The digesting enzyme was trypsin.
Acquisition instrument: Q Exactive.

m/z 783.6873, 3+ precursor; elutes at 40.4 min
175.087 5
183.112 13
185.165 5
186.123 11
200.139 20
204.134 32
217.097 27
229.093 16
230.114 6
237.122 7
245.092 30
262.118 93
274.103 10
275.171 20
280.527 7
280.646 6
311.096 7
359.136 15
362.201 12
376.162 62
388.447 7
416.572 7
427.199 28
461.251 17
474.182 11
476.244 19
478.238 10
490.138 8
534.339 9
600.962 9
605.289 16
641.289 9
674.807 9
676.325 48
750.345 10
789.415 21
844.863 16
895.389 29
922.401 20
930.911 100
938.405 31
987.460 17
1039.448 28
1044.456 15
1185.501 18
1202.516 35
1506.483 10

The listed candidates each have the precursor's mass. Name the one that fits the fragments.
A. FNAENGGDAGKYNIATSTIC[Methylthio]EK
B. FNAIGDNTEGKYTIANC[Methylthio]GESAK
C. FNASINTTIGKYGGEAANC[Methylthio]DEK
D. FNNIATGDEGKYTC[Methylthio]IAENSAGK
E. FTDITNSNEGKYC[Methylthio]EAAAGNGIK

D - FNNIATGDEGKYTC[Methylthio]IAENSAGK.

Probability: 99%
Assignments:
186.123 y2-H2O
204.134 y2
229.093 int(NN)
230.114 y5-NH3^2
245.092 b2-NH3
262.118 b2
274.103 int(TGD)
275.171 y3
359.136 b3-NH3
362.201 y4
376.162 b3
476.244 y5
605.289 y6
676.325 y7
789.415 y8
844.863 y16^2
895.389 y17^2
922.401 y18-NH3^2
930.911 y18^2
938.405 y9
987.460 y19^2
1039.448 y10
1044.456 y20^2
1185.501 y11-NH3
1202.516 y11